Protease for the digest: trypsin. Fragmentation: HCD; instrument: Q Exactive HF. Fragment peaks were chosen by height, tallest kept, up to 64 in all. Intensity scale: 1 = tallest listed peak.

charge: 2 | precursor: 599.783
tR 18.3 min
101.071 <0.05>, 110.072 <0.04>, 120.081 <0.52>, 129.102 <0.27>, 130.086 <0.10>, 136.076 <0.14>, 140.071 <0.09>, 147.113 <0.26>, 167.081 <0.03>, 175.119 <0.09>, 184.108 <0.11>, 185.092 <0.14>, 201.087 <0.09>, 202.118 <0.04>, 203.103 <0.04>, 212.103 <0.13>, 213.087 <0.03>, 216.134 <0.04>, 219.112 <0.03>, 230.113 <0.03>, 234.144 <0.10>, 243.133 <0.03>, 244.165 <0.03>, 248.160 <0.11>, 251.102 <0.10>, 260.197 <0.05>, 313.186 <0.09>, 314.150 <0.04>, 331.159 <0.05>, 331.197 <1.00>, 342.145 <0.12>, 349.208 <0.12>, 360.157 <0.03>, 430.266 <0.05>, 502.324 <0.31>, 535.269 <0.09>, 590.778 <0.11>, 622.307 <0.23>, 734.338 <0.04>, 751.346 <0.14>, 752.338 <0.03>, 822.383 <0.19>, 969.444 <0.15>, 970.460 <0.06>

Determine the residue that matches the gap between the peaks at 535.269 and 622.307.
Observed difference: 87.038. Matching residue: serine (S). Residue mass: 87.032.

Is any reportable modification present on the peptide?
No.

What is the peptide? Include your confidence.
QTFAESGETTK 0.99

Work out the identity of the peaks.
- 147.11: y1
- 248.16: y2
- 349.21: y3
- 535.27: y5
- 622.31: y6
- 751.35: y7
- 822.38: y8
- 969.44: y9
- 230.11: b2
- 129.10: y1-H2O
- 130.09: y1-NH3
- 331.20: y3-H2O
- 212.10: b2-H2O
- 213.09: b2-NH3
- 360.16: b3-NH3
- 101.07: a1
- 202.12: a2
- 590.78: precursor-H2O++
- 185.09: TT-H2O internal
- 201.09: AE internal
- 203.10: TT internal
- 219.11: FA internal
- 120.08: immonium F

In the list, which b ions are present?
b2.

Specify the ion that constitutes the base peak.
m/z 331.197 corresponds to y3-H2O, i.e. the last 3 residues (TTK), charge 1+ after loss of water.

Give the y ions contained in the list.
y1, y2, y3, y5, y6, y7, y8 and y9.